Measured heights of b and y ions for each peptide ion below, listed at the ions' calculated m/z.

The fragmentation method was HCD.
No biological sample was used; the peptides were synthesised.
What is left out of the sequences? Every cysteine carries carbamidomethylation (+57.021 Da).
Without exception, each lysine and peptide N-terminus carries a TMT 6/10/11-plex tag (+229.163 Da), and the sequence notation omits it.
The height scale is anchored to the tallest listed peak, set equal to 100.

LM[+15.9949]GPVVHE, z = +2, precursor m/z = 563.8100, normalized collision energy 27
285.119, 100 y2
343.254, 4 b1
384.188, 15 y3
490.290, 76 b2
547.311, 4 b3
580.309, 1 y5
637.330, 2 y6
743.432, 28 b5
842.501, 85 b6

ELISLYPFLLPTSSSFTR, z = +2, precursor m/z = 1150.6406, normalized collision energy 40
175.119, 16 y1
276.167, 4 y2
359.213, 100 b1
423.235, 4 y3
472.297, 92 b2
510.267, 5 y4
585.381, 52 b3
597.299, 4 y5
672.413, 78 b4
684.331, 5 y6
785.497, 35 b5
882.432, 28 y8
948.560, 27 b6
995.516, 10 y9
1108.600, 6 y10
1192.682, 5 b8
1255.668, 5 y11
1305.766, 2 b9
1352.721, 49 y12
1515.784, 16 y13
1628.868, 6 y14
1715.900, 13 y15
1828.984, 5 y16
1942.068, 3 y17

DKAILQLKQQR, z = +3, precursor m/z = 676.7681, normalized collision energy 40
175.119, 95 y1
303.178, 10 y2
345.197, 100 b1
351.731, 13 b2^2
387.250, 38 b3^2
431.236, 13 y3
443.792, 37 b4^2
500.334, 26 b5^2
564.363, 32 b6^2
620.905, 7 b7^2
702.455, 12 b2
773.492, 17 b3
788.494, 7 y4
799.534, 3 b8^2
842.554, 20 y10^2
863.563, 5 b9^2
886.576, 12 b4
901.578, 8 y5
927.593, 26 b10^2
999.660, 8 b5
1029.637, 8 y6
1127.719, 11 b6
1142.721, 12 y7
1240.803, 5 b7
1255.805, 6 y8
1326.842, 4 y9

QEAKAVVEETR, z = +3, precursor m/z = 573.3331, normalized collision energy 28
175.119, 8 y1
276.167, 86 y2
358.229, 3 b1
405.209, 7 y3
458.287, 4 b4^2
487.271, 5 b2
493.805, 6 b5^2
534.252, 2 y4
543.340, 14 b6^2
580.845, 2 y8^2
592.874, 12 b7^2
616.364, 12 y9^2
633.320, 2 y5
657.395, 22 b8^2
680.885, 6 y10^2
721.916, 100 b9^2
772.440, 8 b10^2

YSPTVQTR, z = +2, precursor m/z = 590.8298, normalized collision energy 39
175.119, 100 y1
351.201, 3 y6^2
480.266, 69 b2
503.294, 8 y4
577.318, 3 b3
604.341, 4 y5
678.366, 28 b4
701.394, 49 y6

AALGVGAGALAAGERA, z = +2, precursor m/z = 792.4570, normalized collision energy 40
246.156, 13 y2
301.207, 99 b1
372.244, 100 b2
485.328, 34 b3
503.257, 13 y5
542.350, 60 b4
574.294, 11 y6
641.418, 38 b5
687.378, 12 y7
698.440, 34 b6
769.477, 9 b7
815.437, 20 y9
826.498, 21 b8
897.536, 41 b9
943.496, 36 y11
1042.564, 16 y12
1099.585, 41 y13
1212.670, 24 y14
1283.707, 31 y15